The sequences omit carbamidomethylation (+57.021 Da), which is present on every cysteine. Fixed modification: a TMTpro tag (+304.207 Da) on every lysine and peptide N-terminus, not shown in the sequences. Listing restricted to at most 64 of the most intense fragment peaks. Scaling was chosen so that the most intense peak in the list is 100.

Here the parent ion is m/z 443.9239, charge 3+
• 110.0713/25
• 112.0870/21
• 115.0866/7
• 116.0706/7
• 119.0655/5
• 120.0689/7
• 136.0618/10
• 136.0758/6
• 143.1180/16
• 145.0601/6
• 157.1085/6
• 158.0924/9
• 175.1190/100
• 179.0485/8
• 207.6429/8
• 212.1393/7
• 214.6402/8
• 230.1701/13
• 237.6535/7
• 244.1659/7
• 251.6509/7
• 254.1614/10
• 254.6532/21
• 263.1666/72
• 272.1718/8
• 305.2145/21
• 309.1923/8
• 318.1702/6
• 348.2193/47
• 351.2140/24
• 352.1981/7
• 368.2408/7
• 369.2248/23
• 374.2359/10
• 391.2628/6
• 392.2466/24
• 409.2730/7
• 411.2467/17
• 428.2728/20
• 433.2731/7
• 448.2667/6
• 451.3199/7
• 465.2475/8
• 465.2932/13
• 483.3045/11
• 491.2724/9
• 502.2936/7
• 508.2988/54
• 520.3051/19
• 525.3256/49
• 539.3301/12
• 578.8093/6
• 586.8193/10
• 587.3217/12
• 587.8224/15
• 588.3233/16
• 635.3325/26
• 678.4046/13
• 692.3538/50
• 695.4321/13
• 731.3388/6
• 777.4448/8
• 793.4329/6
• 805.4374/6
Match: SQDGLPPRR (0.99)
Mods: only the fixed ones
Formula: C50[13C]7H97N17[15N]2O17
Monoisotopic mass: 1328.7485 Da
Precursor mass error: +1.0 ppm
Bonds covered: 7 of 8
Source protein: Acyl-coenzyme A thioesterase 9, mitochondrial (ACOT9, Q9Y305)
Position in protein: 74-82
Species: Homo sapiens
Residues the ladder does not order: P7-R8
Fragment matches:
• 110.0713/25 unknown
• 112.0870/21 imm R-NH3
• 115.0866/7 unknown
• 116.0706/7 unknown
• 119.0655/5 unknown
• 120.0689/7 unknown
• 136.0618/10 unknown
• 136.0758/6 unknown
• 143.1180/16 unknown
• 145.0601/6 unknown
• 157.1085/6 y1-H2O
• 158.0924/9 y1-NH3
• 175.1190/100 y1
• 179.0485/8 unknown
• 207.6429/8 unknown
• 212.1393/7 unknown
• 214.6402/8 y3^2+
• 230.1701/13 unknown
• 237.6535/7 unknown
• 244.1659/7 unknown
• 251.6509/7 unknown
• 254.1614/10 int(PR)
• 254.6532/21 y4-NH3^2+
• 263.1666/72 y4^2+
• 272.1718/8 unknown
• 305.2145/21 cleaved tag
• 309.1923/8 unknown
• 318.1702/6 unknown
• 348.2193/47 y6^2+
• 351.2140/24 int(PPR)
• 352.1981/7 unknown
• 368.2408/7 unknown
• 369.2248/23 unknown
• 374.2359/10 unknown
• 391.2628/6 unknown
• 392.2466/24 b1
• 409.2730/7 unknown
• 411.2467/17 y3-NH3
• 428.2728/20 y3
• 433.2731/7 unknown
• 448.2667/6 unknown
• 451.3199/7 unknown
• 465.2475/8 unknown
• 465.2932/13 unknown
• 483.3045/11 unknown
• 491.2724/9 unknown
• 502.2936/7 b2-H2O
• 508.2988/54 y4-NH3
• 520.3051/19 b2
• 525.3256/49 y4
• 539.3301/12 unknown
• 578.8093/6 unknown
• 586.8193/10 unknown
• 587.3217/12 unknown
• 587.8224/15 unknown
• 588.3233/16 unknown
• 635.3325/26 b3
• 678.4046/13 y6-NH3
• 692.3538/50 b4
• 695.4321/13 y6
• 731.3388/6 unknown
• 777.4448/8 a5
• 793.4329/6 y7-NH3
• 805.4374/6 b5

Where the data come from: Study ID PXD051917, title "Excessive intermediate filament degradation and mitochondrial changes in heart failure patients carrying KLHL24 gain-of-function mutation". The sample is from Homo sapiens. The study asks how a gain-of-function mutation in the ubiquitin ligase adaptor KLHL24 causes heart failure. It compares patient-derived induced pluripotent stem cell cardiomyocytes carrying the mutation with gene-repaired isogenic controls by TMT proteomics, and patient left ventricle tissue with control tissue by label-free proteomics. Digestion enzyme: trypsin. Instrument: Orbitrap Exploris 480 (fragmentation by HCD).